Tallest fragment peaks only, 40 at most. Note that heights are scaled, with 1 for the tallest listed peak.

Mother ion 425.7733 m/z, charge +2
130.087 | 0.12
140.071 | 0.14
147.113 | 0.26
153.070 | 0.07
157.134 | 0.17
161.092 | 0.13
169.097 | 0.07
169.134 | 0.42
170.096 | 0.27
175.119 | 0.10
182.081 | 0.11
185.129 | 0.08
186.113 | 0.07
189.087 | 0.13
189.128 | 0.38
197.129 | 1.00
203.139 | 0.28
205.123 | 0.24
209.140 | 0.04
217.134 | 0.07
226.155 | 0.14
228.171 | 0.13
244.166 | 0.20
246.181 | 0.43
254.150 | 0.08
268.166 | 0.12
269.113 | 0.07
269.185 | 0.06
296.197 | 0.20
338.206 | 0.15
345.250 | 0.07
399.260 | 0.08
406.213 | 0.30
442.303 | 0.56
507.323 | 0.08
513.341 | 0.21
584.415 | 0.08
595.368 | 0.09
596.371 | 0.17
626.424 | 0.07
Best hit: [-17.0265]-QILAPVVK
Certainty: 0.50
Runners-up: [-17.0265]-QLLAPVVK (0.50)
Identified fragments for the first candidate:
130.09 y1-NH3
147.11 y1
197.13 a2
228.17 y2-H2O
246.18 y2
268.17 int APV
296.20 int PVV
338.21 b3
345.25 y3
442.30 y4
513.34 y5
626.42 y6

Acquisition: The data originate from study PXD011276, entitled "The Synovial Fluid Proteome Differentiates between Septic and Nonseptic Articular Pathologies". Organism of origin: Equus caballus. Experimental condition: material: synovial fluid; health: healthy; collection: post mortem, abattoir; extract: ProteoMiner low-abundance protein enrichment, on-bead tryptic digest. Cleaved with trypsin. Spectra were acquired on Q Exactive.